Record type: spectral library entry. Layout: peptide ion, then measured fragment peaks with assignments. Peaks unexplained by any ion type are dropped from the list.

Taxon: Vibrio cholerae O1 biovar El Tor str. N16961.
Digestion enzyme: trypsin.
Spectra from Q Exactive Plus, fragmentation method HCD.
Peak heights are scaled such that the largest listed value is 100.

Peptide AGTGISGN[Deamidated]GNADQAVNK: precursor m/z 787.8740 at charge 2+
129.10 : 10 y1-H2O+;
130.09 : 4 y1-NH3+;
143.12 : 9 int. GI-CO;
147.11 : 5 y1+;
159.08 : 2 int. GT;
171.11 : 5 int. GI;
212.10 : 4 b3-H2O+;
230.11 : 6 b3+;
243.11 : 9 int. GNA;
244.13 : 3 y2-NH3+;
259.14 : 2 a4+;
261.15 : 30 y2+;
269.12 : 30 b4-H2O+;
287.13 : 27 b4+;
329.18 : 4 int. GTGI;
360.22 : 11 y3+;
372.22 : 47 a5+;
382.21 : 18 b5-H2O+;
400.22 : 13 b5+;
431.26 : 18 y4+;
459.26 : 5 a6+;
469.24 : 10 b6-H2O+;
487.25 : 6 b6+;
526.26 : 3 b7-H2O+;
542.29 : 8 y5-NH3+;
559.32 : 17 y5+;
674.35 : 12 y6+;
745.38 : 13 y7+;
778.86 : 3 precursor-H2O++;
859.42 : 8 y8+;
916.45 : 23 y9+;
1031.47 : 28 y10+;
1071.46 : 4 y11-NH3+;
1088.49 : 47 y11+;
1157.51 : 10 y12-H2O+;
1158.50 : 8 y12-NH3+;
1175.52 : 100 y12+;
1288.60 : 5 y13+
Conf.: near certain

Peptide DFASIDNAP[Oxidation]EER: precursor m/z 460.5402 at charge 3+
102.05 : 5 imm(E);
120.08 : 32 imm(F);
158.09 : 7 y1-NH3+;
159.08 : 12 int. AS;
173.13 : 23 int. SI-CO;
175.12 : 33 y1+;
201.12 : 29 int. SI;
215.10 : 4 int. P[Oxidation]E-CO;
229.12 : 5 int. ID;
230.08 : 4 int. DN;
235.11 : 61 a2+;
243.10 : 4 int. P[Oxidation]E;
263.10 : 25 b2+;
273.63 : 20 y4++;
304.16 : 29 y2+;
334.14 : 13 b3+;
387.19 : 4 int. ASID;
403.16 : 14 b4-H2O+;
421.17 : 6 b4+;
433.20 : 16 y3+;
516.24 : 7 b5-H2O+;
529.22 : 8 y4-NH3+;
546.25 : 100 y4+;
617.29 : 11 y5+;
731.32 : 11 y6+;
829.33 : 12 y7-NH3+;
846.35 : 16 y7+
Conf.: very likely